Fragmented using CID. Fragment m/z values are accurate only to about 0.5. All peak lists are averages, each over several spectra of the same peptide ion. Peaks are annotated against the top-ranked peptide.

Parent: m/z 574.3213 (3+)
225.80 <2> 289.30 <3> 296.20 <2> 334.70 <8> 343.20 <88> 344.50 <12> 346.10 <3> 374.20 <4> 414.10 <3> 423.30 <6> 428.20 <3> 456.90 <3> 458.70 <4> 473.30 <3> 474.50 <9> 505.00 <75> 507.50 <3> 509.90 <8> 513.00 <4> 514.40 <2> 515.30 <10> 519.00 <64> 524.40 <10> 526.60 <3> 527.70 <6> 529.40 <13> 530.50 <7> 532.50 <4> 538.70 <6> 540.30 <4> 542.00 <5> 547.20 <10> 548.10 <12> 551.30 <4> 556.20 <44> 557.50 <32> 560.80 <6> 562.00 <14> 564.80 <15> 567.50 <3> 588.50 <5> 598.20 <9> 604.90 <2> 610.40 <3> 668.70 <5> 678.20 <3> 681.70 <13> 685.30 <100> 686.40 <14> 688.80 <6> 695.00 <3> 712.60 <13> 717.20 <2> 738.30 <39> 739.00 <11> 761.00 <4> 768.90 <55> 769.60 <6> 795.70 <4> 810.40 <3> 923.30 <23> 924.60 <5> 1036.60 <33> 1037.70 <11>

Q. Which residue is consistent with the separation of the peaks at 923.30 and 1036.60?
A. Observed 113.30, residue mass 113.08, matched to leucine or isoleucine (L/I).

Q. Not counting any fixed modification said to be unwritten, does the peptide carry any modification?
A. None.

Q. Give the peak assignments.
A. y2 at 289.30 | y6²⁺ or y3-NH3 at 343.20 | y4 at 474.50 | b9²⁺ at 519.00 | b10²⁺ at 567.50 | y10²⁺ at 598.20 | b12²⁺ at 681.70 | y6 at 685.30 | y6 13C at 686.40 | y12²⁺ at 712.60 | y13²⁺ at 768.90 | b7 at 810.40 | b8 at 923.30 | b9 at 1036.60 | b9 13C at 1037.70

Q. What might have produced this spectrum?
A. ALIDLFHLLPNNANR [almost certain]

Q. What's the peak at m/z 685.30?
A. m/z 685.30 is labelled y6, which refers to the last 6 residues (PNNANR), charge 1+.

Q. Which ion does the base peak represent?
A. m/z: 685.30 | Ion: y6 | Description: the last 6 residues (PNNANR), charge 1+

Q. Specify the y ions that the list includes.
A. y2, y4, y6, y10, y12 and y13.